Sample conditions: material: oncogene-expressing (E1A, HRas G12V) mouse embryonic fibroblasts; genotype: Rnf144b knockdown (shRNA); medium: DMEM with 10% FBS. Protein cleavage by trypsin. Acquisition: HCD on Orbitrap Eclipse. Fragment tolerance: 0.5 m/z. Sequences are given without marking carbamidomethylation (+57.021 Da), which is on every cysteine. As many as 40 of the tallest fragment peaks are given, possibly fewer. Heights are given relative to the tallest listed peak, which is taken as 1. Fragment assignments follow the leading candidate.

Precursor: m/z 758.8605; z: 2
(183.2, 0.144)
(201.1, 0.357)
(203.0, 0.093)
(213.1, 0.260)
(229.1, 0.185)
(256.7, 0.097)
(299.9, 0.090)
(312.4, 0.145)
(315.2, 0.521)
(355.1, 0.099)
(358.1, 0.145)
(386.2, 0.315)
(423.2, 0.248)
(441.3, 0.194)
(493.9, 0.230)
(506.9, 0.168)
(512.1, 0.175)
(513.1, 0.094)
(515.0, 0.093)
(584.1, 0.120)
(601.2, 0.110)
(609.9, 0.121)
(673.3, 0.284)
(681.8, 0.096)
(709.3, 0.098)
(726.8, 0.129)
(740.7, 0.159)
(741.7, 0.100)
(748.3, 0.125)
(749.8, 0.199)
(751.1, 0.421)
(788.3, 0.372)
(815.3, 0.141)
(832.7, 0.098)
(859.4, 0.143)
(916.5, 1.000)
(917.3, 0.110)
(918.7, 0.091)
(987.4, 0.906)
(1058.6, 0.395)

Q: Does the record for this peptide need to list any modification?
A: No modification to report.

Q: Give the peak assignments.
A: 201.1 -> a2, 229.1 -> b2, 315.2 -> y3, 358.1 -> b3, 386.2 -> y4, 601.2 -> b6, 673.3 -> y7, 749.8 -> precursor-H2O^2, 788.3 -> y8, 859.4 -> y9, 916.5 -> y10, 917.3 -> y10 iso1, 987.4 -> y11, 1058.6 -> y12

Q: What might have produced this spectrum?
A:
  EVETAAGADGTEAPAK, probability 99%

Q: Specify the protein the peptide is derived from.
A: Spliceosome RNA helicase Ddx39b (Ddx39b, Q9Z1N5), residues 17 to 32.

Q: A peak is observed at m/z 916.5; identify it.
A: m/z 916.5 is labelled y10, which refers to the last 10 residues (GADGTEAPAK), charge 1+.